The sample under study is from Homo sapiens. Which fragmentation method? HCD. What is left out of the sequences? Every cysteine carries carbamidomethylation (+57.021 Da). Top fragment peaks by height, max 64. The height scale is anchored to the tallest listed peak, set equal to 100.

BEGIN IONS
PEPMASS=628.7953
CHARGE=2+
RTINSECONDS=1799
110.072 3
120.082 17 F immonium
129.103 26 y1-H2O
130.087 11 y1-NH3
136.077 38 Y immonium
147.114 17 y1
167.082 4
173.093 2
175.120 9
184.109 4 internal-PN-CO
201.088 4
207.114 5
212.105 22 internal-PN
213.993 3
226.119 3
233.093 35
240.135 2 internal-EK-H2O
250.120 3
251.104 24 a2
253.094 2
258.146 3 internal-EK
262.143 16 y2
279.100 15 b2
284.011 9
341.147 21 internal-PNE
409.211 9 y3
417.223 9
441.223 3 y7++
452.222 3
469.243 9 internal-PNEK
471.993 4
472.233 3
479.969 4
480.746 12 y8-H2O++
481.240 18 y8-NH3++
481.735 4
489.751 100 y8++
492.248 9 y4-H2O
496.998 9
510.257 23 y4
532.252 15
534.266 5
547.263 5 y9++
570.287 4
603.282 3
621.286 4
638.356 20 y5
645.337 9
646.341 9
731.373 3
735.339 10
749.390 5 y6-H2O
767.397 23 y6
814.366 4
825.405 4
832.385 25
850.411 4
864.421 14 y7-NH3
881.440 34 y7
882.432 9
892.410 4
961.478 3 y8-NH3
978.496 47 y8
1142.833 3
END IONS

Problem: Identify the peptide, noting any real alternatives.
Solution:
1) YDPNEKTFDK: high

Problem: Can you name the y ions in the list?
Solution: y1, y2, y3, y4, y5, y6, y7, y8 and y9.